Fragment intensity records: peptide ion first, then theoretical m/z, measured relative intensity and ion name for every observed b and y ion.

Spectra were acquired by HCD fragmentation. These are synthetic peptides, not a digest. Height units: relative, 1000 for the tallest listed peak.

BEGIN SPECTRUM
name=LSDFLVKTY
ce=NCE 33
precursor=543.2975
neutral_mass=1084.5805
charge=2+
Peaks
Ion at 182.081, int. 215 y1 | Ion at 201.123, int. 446 b2 | Ion at 283.129, int. 282 y2 | Ion at 312.192, int. 7 y5^2 | Ion at 316.150, int. 385 b3 |
Ion at 385.726, int. 24 y6^2 | Ion at 411.224, int. 1000 y3 | Ion at 443.239, int. 2 y7^2 | Ion at 463.219, int. 437 b4 | Ion at 486.755, int. 3 y8^2 |
Ion at 510.292, int. 393 y4 | Ion at 576.303, int. 53 b5 | Ion at 623.376, int. 213 y5 | Ion at 675.371, int. 21 b6 | Ion at 770.445, int. 139 y6 |
Ion at 885.472, int. 163 y7 | Ion at 904.514, int. 32 b8 | Ion at 972.504, int. 211 y8
END SPECTRUM

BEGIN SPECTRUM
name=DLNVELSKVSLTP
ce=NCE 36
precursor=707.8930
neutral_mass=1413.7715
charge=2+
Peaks
Ion at 116.071, int. 1000 y1 | Ion at 217.118, int. 348 y2 | Ion at 229.118, int. 436 b2 | Ion at 343.161, int. 713 b3 | Ion at 442.230, int. 177 b4 |
Ion at 450.245, int. 13 b8^2 | Ion at 571.272, int. 125 b5 | Ion at 684.356, int. 70 b6 | Ion at 731.430, int. 33 y7 | Ion at 771.388, int. 45 b7 |
Ion at 844.514, int. 20 y8 | Ion at 899.483, int. 13 b8 | Ion at 973.556, int. 16 y9 | Ion at 998.552, int. 57 b9 | Ion at 1085.584, int. 46 b10 |
Ion at 1198.668, int. 7 b11
END SPECTRUM

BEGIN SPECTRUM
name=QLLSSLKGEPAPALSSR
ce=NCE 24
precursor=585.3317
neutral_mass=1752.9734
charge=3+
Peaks
Ion at 175.119, int. 82 y1 | Ion at 242.150, int. 328 b2 | Ion at 315.682, int. 1000 y6^2 | Ion at 349.183, int. 54 y3 | Ion at 355.234, int. 314 b3 |
Ion at 399.727, int. 293 y8^2 | Ion at 462.267, int. 131 y4 | Ion at 478.774, int. 58 b9^2 | Ion at 533.304, int. 168 y5 | Ion at 556.807, int. 60 y11^2 |
Ion at 562.819, int. 65 b11^2 | Ion at 630.357, int. 898 y6 | Ion at 642.382, int. 44 b6 | Ion at 656.865, int. 93 y13^2 | Ion at 700.381, int. 536 y14^2 |
Ion at 701.394, int. 126 y7 | Ion at 756.923, int. 573 y15^2 | Ion at 798.447, int. 266 y8 | Ion at 984.511, int. 64 y10 | Ion at 1124.631, int. 65 b11
END SPECTRUM